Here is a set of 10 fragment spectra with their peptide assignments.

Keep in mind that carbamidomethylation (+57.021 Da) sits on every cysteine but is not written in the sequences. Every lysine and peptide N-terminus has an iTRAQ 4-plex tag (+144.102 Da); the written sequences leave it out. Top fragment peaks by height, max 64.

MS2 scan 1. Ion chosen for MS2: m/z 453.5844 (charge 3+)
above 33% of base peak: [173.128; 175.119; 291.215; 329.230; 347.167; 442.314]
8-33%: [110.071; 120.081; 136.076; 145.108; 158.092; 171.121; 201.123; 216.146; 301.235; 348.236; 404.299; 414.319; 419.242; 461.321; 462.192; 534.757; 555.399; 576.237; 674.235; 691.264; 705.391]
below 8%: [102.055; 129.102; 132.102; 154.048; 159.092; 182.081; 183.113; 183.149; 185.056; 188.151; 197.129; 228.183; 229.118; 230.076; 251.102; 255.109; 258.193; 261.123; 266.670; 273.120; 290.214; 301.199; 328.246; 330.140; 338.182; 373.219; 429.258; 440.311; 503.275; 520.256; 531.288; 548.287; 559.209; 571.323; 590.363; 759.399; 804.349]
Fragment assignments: 175.12 y1+, 347.17 y3+, 462.19 y4+, 576.24 y5+, 691.26 y6+, 804.35 y7+, 216.15 b1+, 329.23 b2+, 442.31 b3+, 555.40 b4+, 158.09 y1-NH3+, 273.12 y2-NH3+, 330.14 y3-NH3+, 559.21 y5-NH3+, 674.24 y6-NH3+, 188.15 a1+, 301.24 a2+, 414.32 a3+, 201.12 LD-CO internal, 229.12 LD internal, 230.08 DN internal, 145.11 whole tag
Leading candidate: AILILDNDGDR
Conf.: 0.99
Backbone bonds with an ion: 9 of 10

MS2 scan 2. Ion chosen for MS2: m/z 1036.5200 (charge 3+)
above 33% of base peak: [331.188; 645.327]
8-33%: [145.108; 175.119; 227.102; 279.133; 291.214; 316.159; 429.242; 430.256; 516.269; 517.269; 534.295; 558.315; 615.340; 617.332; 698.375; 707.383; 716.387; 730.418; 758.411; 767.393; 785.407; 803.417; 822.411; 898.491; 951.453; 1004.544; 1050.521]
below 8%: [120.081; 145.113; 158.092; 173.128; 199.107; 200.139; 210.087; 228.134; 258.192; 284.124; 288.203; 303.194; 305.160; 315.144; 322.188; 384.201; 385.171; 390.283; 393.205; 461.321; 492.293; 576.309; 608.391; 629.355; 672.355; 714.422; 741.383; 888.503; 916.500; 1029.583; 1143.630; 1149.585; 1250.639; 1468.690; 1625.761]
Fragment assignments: 175.12 y1+, 322.19 y2+, 492.29 y4+, 707.38 y6+, 822.41 y7+, 951.45 y8+, 1050.52 y9+, 1149.59 y10+, 1250.64 y11+, 1625.76 y15+, 331.19 b1+, 430.26 b2+, 558.32 b3+, 615.34 b4+, 716.39 b5+, 803.42 b6+, 916.50 b7+, 1029.58 b8+, 1143.63 b9+, 158.09 y1-NH3+, 305.16 y2-NH3+, 698.38 b5-H2O+, 785.41 b6-H2O+, 898.49 b7-H2O+, 303.19 a1+, 888.50 a7+, 199.11 PE-CO internal, 200.14 VQ-CO internal, 227.10 PE internal, 228.13 VQ internal, 284.12 PEG internal, 385.17 PEGT internal, 120.08 imm. F, 145.11 whole tag
Leading candidate: WVQGTSILNLPEGTGCTVVEDSQGLFR
Conf.: 0.99
Backbone bonds with an ion: 19 of 26

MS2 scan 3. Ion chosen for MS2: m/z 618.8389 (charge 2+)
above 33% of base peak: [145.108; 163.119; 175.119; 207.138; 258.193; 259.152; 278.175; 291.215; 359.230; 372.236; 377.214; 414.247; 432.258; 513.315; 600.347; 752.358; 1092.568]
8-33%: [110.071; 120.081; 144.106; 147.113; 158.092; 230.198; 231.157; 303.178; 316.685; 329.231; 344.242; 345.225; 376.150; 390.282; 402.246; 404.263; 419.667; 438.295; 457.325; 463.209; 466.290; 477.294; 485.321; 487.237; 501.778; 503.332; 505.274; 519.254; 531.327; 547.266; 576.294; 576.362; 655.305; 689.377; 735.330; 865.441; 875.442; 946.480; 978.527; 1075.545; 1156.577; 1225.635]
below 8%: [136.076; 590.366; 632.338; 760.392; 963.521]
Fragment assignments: 175.12 y1+, 377.21 y3+, 655.31 y5+, 752.36 y6+, 865.44 y7+, 978.53 y8+, 259.15 b1+, 372.24 b2+, 485.32 b3+, 158.09 y1-NH3+, 735.33 y6-NH3+, 231.16 a1+, 344.24 a2+, 457.33 a3+, 376.15 PYD internal, 136.08 imm. Y, 145.11 whole tag
Leading candidate: NILPYDTTR
Conf.: 0.99
Backbone bonds with an ion: 6 of 8

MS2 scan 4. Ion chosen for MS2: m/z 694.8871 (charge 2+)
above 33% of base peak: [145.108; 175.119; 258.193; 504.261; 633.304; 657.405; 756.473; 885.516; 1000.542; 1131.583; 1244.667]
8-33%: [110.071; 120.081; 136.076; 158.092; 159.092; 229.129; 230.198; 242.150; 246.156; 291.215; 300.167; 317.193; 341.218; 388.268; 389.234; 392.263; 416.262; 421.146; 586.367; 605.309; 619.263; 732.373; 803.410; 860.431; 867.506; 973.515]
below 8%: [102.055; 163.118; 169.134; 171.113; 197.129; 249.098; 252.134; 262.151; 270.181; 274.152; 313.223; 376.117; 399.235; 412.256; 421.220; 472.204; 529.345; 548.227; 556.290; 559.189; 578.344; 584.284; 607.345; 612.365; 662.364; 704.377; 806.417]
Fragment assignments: 175.12 y1+, 246.16 y2+, 317.19 y3+, 416.26 y4+, 529.35 y5+, 586.37 y6+, 657.41 y7+, 756.47 y8+, 885.52 y9+, 1000.54 y10+, 1131.58 y11+, 258.19 b1+, 389.23 b2+, 504.26 b3+, 633.30 b4+, 732.37 b5+, 803.41 b6+, 860.43 b7+, 973.52 b8+, 158.09 y1-NH3+, 229.13 y2-NH3+, 300.17 y3-NH3+, 399.24 y4-NH3+, 867.51 y9-H2O+, 230.20 a1+, 605.31 a4+, 704.38 a5+, 171.11 VA internal, 242.15 AGI internal, 270.18 GIV internal, 341.22 VAGI internal, 376.12 MDE internal, 102.06 imm. E, 145.11 whole tag
Leading candidate: LMDEVAGIVAAR
Conf.: 0.99
Backbone bonds with an ion: 11 of 11

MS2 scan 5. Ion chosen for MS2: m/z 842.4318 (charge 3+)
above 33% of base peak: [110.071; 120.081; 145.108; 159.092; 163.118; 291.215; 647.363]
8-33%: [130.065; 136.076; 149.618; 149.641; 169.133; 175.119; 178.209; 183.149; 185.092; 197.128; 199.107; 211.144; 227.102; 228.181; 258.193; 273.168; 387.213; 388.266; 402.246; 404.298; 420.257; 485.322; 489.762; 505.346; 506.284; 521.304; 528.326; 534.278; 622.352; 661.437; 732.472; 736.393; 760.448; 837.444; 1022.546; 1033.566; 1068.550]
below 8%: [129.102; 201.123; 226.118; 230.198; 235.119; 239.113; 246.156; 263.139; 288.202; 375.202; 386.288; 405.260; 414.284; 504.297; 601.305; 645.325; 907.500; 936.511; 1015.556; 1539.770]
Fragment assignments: 291.22 y1+, 420.26 y2+, 521.30 y3+, 622.35 y4+, 736.39 y5+, 837.44 y6+, 936.51 y7+, 1033.57 y8+, 273.17 b1+, 387.21 b2+, 534.28 b3+, 647.36 b4+, 760.45 b5+, 1022.55 b7+, 402.25 y2-H2O+, 1015.56 y8-H2O+, 506.28 a3+, 169.13 PV-CO internal, 197.13 PV internal, 201.12 VT internal, 235.12 HP internal, 239.11 TH internal, 375.20 NFL internal, 110.07 imm. H, 120.08 imm. F, 145.11 whole tag
Leading candidate: QNFLLFDMTTHPVTNTTEK
Conf.: 0.99
Backbone bonds with an ion: 14 of 18

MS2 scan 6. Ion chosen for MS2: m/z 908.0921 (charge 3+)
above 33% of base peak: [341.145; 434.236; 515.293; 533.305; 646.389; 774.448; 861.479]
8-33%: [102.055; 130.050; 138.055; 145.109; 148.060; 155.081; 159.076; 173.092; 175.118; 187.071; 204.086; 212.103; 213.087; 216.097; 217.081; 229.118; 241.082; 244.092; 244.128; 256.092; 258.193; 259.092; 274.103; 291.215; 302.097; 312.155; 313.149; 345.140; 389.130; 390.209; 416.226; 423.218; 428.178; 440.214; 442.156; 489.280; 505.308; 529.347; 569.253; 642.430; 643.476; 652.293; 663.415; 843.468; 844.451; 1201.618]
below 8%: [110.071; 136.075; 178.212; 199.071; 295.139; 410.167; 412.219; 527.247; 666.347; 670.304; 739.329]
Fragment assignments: 148.06 y1+, 434.24 b3+, 533.31 b4+, 646.39 b5+, 774.45 b6+, 861.48 b7+, 1201.62 b11+, 130.05 y1-H2O+, 259.09 y2-H2O+, 416.23 b3-H2O+, 515.29 b4-H2O+, 843.47 b7-H2O+, 844.45 b7-NH3+, 505.31 a4+, 155.08 PG internal, 159.08 TG internal, 173.09 TA internal, 187.07 GE internal, 199.07 DT-H2O internal, 212.10 PGG internal, 216.10 QS internal, 217.08 DT internal, 229.12 EV internal, 244.09 GGE internal, 244.13 TAA internal, 256.09 SGE-H2O internal, 274.10 SGE internal, 295.14 QSP-H2O internal, 302.10 GED internal, 313.15 QSP internal, 341.15 PGGE internal, 345.14 TGGE internal, 389.13 SGED internal, 440.21 PGGEV internal, 569.25 PGGEVE internal, 102.06 imm. E, 145.11 whole tag
Leading candidate: STTVLQSPGGEVETAAAVSGEDTGGEE
Conf.: 0.90
Backbone bonds with an ion: 7 of 26

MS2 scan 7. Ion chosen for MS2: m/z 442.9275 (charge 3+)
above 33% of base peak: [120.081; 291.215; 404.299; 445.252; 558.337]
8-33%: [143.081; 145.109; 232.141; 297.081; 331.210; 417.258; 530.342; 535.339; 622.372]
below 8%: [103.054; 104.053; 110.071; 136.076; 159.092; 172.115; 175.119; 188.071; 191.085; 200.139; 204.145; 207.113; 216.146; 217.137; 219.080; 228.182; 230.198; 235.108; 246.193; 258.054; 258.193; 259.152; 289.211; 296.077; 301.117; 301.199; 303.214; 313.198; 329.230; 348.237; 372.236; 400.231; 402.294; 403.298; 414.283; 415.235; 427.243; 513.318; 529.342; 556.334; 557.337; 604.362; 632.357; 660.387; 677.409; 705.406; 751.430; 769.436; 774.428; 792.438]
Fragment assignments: 291.22 y1+, 404.30 y2+, 535.34 y3+, 622.37 y4+, 769.44 y5+, 232.14 b1+, 331.21 b2+, 445.25 b3+, 558.34 b4+, 705.41 b5+, 792.44 b6+, 604.36 y4-H2O+, 751.43 y5-H2O+, 313.20 b2-H2O+, 427.24 b3-H2O+, 774.43 b6-H2O+, 204.15 a1+, 303.21 a2+, 417.26 a3+, 530.34 a4+, 677.41 a5+, 191.09 SM-CO internal, 207.11 FS-CO internal, 219.08 SM internal, 235.11 FS internal, 104.05 imm. M, 120.08 imm. F, 145.11 whole tag
Leading candidate: SVNLFSMIK
Conf.: 0.99
Backbone bonds with an ion: 8 of 8

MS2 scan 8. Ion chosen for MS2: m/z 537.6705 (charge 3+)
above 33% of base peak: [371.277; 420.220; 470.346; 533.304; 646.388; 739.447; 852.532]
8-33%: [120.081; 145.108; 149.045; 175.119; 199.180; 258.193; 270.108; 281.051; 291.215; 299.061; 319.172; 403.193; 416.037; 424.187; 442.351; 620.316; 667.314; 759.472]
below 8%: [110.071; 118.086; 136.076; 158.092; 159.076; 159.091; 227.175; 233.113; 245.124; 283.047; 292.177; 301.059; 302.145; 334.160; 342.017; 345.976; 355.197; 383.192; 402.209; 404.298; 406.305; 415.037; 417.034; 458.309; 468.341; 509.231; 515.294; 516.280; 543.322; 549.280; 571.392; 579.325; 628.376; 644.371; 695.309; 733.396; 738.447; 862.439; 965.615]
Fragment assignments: 175.12 y1+, 319.17 y3+, 420.22 y4+, 533.30 y5+, 646.39 y6+, 759.47 y7+, 258.19 b1+, 371.28 b2+, 470.35 b3+, 739.45 b6+, 852.53 b7+, 965.62 b8+, 158.09 y1-NH3+, 245.12 y2-NH3+, 302.15 y3-NH3+, 402.21 y4-H2O+, 403.19 y4-NH3+, 515.29 y5-H2O+, 516.28 y5-NH3+, 628.38 y6-H2O+, 442.35 a3+, 159.08 TG internal, 199.18 LL-CO internal, 227.18 LL internal, 270.11 PGD internal, 383.19 PGDL internal, 145.11 whole tag
Leading candidate: LLVPGDLLILTGSR
Conf.: 0.99
Backbone bonds with an ion: 10 of 13

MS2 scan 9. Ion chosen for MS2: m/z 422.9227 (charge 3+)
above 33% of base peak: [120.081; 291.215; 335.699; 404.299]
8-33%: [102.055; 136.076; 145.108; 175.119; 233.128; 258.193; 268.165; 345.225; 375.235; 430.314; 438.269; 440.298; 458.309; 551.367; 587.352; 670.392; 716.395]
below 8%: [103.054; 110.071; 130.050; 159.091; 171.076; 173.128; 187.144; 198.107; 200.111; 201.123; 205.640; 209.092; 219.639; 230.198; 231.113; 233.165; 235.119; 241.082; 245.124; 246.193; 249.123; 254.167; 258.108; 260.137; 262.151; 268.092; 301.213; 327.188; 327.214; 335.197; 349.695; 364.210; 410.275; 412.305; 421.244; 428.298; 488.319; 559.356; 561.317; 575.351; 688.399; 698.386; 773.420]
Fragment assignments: 291.22 y1+, 404.30 y2+, 551.37 y3+, 258.19 b1+, 345.23 b2+, 458.31 b3+, 587.35 b4+, 716.40 b5+, 327.21 b2-H2O+, 440.30 b3-H2O+, 698.39 b5-H2O+, 230.20 a1+, 430.31 a3+, 559.36 a4+, 688.40 a5+, 173.13 SL-CO internal, 201.12 SL internal, 102.06 imm. E, 120.08 imm. F, 145.11 whole tag
Leading candidate: LSLEEFIK
Conf.: 0.99
Backbone bonds with an ion: 7 of 7

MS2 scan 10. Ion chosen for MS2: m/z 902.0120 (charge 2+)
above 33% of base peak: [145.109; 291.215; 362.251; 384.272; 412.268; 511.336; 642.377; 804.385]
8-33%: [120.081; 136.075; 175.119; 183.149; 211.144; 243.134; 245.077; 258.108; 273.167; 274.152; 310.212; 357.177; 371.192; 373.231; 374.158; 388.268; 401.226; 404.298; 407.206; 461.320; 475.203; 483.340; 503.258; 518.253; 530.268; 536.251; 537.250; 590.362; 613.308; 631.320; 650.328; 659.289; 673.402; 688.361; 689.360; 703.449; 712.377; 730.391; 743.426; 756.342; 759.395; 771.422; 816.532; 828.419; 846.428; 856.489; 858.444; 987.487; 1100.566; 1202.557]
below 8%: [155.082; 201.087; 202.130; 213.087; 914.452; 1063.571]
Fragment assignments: 291.22 y1+, 362.25 y2+, 461.32 y3+, 590.36 y4+, 703.45 y5+, 816.53 y6+, 273.17 b1+, 401.23 b3+, 530.27 b4+, 631.32 b5+, 730.39 b6+, 858.44 b7+, 987.49 b8+, 1100.57 b9+, 613.31 b5-H2O+, 712.38 b6-H2O+, 373.23 a3+, 258.11 GAE internal, 357.18 VQE internal, 371.19 QEL internal, 145.11 whole tag
Leading candidate: QGAETVQELLEVAK
Conf.: 0.99
Backbone bonds with an ion: 12 of 13

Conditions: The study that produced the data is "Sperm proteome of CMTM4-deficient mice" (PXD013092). Organism of origin: Mus musculus. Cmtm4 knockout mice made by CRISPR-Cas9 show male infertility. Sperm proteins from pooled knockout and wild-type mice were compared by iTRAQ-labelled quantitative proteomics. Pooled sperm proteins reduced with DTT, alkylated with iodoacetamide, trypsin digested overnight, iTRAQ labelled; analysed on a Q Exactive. Conditions of this sample: material: sperm; itraq mix: Cmtm4 knockout and wild type. Protease: trypsin. Source instrument: Q Exactive.